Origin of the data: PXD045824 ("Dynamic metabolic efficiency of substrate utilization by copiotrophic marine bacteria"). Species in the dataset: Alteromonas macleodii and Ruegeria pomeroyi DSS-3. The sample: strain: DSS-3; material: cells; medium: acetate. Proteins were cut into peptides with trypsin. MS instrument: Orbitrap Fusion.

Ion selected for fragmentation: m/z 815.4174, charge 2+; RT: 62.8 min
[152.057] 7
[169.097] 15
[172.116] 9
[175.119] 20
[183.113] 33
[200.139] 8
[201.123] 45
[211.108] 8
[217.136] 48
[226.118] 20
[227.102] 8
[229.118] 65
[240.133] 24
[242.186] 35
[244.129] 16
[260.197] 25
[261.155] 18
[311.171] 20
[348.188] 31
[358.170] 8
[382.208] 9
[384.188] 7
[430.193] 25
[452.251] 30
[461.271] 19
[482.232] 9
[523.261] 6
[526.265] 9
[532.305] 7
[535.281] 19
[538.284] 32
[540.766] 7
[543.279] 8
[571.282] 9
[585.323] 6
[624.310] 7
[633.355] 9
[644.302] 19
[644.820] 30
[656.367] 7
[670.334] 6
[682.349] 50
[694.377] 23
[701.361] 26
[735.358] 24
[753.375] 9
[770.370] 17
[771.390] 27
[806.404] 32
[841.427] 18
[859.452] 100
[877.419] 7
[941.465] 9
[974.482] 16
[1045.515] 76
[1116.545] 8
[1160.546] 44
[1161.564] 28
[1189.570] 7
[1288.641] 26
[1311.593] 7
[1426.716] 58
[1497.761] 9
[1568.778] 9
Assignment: EVIKDADPETALSNK (secure, 99%)
Modified residues: none
Formula: C69H116N18O27
Explained intensity: 51%
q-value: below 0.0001
Protein match: Aminomethyl transferase family protein (SPO0635, Q5LVR5)
Residues: 617-631
Species: Ruegeria pomeroyi
Neutral mass: 1628.820 Da
Explained peaks: 201.123 is a(2), 211.108 is b(2)-H2O, 227.102 is internal PE, 229.118 is b(2), 242.186 is internal IK, 244.129 is y(2)-NH3, 261.155 is y(2), 348.188 is y(3), 430.193 is internal KDAD, 461.271 is y(4), 523.261 is y(10)++, 532.305 is y(5), 540.766 is b(10)-H2O++, 585.323 is b(5), 633.355 is y(6), 644.820 is y(12)++, 656.367 is b(6), 701.361 is y(13)++, 753.375 is b(7)-H2O, 771.390 is b(7), 806.404 is precursor-H2O++, 859.452 is y(8), 974.482 is y(9), 1045.515 is y(10), 1160.546 is y(11), 1288.641 is y(12)